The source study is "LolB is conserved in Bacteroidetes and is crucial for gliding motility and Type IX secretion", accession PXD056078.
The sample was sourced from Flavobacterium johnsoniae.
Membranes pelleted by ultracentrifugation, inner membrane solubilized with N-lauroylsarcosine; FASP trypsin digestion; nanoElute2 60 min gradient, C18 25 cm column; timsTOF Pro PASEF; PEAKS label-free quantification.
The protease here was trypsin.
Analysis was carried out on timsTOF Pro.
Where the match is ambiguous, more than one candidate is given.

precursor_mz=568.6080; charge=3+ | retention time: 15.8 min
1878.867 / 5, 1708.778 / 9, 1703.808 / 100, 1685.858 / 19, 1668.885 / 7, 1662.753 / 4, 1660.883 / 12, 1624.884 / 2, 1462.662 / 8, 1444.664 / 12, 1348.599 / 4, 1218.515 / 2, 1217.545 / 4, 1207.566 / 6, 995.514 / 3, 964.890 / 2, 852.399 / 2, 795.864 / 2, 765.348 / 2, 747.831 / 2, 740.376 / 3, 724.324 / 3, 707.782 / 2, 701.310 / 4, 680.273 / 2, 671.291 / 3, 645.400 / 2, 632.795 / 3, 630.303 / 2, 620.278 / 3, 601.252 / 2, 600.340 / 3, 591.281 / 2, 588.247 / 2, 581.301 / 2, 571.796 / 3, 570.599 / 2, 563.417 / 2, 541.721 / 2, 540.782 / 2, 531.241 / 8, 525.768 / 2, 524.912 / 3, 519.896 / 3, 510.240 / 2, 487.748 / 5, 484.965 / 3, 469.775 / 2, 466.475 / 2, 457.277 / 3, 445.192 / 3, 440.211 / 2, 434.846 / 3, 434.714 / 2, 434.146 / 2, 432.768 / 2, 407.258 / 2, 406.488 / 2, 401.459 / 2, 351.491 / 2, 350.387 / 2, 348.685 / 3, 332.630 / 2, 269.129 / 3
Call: IQINTDKNIEGHQR, carrying a calcium ion in place of two protons (+37.947 Da) at an undetermined site (about even)
Annotation:
- 332.630: y5++
- 510.240: y8++
- 1462.662: y12
- 795.864: y13++
- 1207.566: b10
- 632.795: b11++
- 765.348: b13++
- 1217.545: y10-H2O
- 1218.515: y10-NH3
- 1444.664: y12-H2O
- 1703.808: prec